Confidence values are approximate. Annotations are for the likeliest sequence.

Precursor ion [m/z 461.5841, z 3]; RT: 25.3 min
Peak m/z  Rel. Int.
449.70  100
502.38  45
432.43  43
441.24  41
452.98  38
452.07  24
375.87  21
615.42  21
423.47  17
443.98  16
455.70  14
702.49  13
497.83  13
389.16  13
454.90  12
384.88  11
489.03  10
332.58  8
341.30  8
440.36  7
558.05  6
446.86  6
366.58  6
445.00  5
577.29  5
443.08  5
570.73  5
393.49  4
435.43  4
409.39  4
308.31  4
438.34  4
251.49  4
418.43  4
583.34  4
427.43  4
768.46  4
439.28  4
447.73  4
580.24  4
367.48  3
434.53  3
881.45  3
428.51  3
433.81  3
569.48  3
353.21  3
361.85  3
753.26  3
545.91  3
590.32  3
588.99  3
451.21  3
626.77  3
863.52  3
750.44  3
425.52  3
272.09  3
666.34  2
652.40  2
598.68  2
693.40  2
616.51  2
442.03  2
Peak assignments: y3 +NQK (389.16); y4 +I (502.38); y5 +L (615.42); y6 +S (702.49); b5 (580.24); b6^2 +T (341.30); b7 +S (768.46); b7^2 (384.88); b8 +L (881.45); b8^2 (441.24); b9^2 +I (497.83); b7-H2O^2 (375.87); b8-H2O^2 (432.43); b9-H2O^2 (489.03); parent-H2O^3 (455.70); y5+i (616.51)
Interpretation: LHSQNTSLINQK
Confidence: 98%
PTMs: none; Elemental formula: C58H99N19O20; Theoretical neutral mass: 1381.7314 Da; Cleavages seen: 5 of 11; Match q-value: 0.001; Residues the ladder does not order: L1-N5, N10-K12

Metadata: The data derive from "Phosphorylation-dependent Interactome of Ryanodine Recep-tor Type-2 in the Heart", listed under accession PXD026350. The sample was obtained from Mus musculus. The sample: material: heart ventricle lysate; treatment: IgG isotype control antibody. Digest: trypsin. MS instrument: LTQ Orbitrap Discovery | fragmentation: CID. Fragment m/z values are accurate only to about 0.5.